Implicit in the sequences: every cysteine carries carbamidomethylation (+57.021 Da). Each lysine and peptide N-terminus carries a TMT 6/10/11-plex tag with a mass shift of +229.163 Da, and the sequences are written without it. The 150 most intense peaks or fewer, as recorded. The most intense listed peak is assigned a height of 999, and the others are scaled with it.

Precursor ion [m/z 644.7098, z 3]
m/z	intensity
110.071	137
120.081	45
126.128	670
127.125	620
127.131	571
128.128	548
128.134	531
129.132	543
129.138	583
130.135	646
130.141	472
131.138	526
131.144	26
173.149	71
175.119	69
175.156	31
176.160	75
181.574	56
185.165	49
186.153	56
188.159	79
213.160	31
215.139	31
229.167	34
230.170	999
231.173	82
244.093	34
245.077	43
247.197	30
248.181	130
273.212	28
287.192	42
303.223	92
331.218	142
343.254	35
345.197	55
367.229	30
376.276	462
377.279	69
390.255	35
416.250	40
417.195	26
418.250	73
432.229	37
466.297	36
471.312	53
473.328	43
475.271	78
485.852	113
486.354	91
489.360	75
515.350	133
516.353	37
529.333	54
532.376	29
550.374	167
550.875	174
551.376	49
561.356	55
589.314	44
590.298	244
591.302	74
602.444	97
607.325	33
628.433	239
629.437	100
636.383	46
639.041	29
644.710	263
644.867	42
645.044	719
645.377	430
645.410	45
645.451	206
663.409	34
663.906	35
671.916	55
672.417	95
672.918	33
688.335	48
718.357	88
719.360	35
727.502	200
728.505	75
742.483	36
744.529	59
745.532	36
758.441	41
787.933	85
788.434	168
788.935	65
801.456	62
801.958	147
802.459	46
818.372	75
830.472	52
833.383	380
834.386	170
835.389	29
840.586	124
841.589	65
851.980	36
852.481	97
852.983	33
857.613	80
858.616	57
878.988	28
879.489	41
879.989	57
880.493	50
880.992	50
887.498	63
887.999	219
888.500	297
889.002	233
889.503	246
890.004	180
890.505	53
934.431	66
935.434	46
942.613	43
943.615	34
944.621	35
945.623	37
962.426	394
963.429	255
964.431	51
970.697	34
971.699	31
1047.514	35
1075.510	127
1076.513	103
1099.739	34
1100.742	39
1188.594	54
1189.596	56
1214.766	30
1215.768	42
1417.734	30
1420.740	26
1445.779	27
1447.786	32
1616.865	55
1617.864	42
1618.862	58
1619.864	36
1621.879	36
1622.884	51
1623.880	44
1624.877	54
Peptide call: TSGNQDEILVIRK via the M+1 peak (90%)
Mods: only the fixed ones | Molecular formula: C78[13C]8H149N21[15N]2O26 | Theoretical neutral mass: 1930.1253 Da | Explained intensity: 53% | Neutral mass: 1931.108 Da (M+1 peak)
Peaks accounted for: 126.128 [reporter], 127.125 [reporter], 127.131 [reporter], 128.128 [reporter], 128.134 [reporter], 129.132 [reporter], 129.138 [reporter], 130.135 [reporter], 130.141 [reporter], 131.138 [reporter], 131.144 [reporter], 230.170 [tag ion], 231.173 [tag ion isotope], 303.223 [a1], 331.218 [b1], 376.276 [y1], 377.279 [y1 isotope], 390.255 [a2], 418.250 [b2], 475.271 [b3], 485.852 [y6²⁺], 486.354 [y6²⁺ isotope], 515.350 [y2-NH3], 516.353 [y2-NH3 isotope], 532.376 [y2], 550.374 [y7²⁺], 550.875 [y7²⁺ isotope], 551.376 [y7²⁺ 2nd isotope], 589.314 [b4], 628.433 [y3-NH3], 629.437 [y3-NH3 isotope], 663.409 [y9-NH3²⁺], 663.906 [y9-NH3²⁺ isotope], 671.916 [y9²⁺], 672.417 [y9²⁺ isotope], 672.918 [y9²⁺ 2nd isotope], 727.502 [y4-NH3], 728.505 [y4-NH3 isotope], 744.529 [y4], 745.532 [y4 isotope], 840.586 [y5-NH3], 841.589 [y5-NH3 isotope], 857.613 [y5], 858.616 [y5 isotope], 970.697 [y6], 971.699 [y6 isotope], 1099.739 [y7], 1100.742 [y7 isotope], 1214.766 [y8], 1215.768 [y8 isotope]

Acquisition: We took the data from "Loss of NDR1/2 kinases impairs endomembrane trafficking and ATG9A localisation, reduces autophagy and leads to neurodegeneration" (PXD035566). Biological source: Mus musculus. Sample details: strain: C57BL/6J background; material: hippocampus; time: postnatal day 20; extract: total proteome (phospho-enrichment flow-through), high-pH reversed-phase fraction; tmt mix: 5 control and 5 Ndr1/2 double knockout hippocampi; fraction: high-pH fraction 4. The protein sample was treated with trypsin for digestion. Data were collected with HCD fragmentation on Orbitrap Eclipse.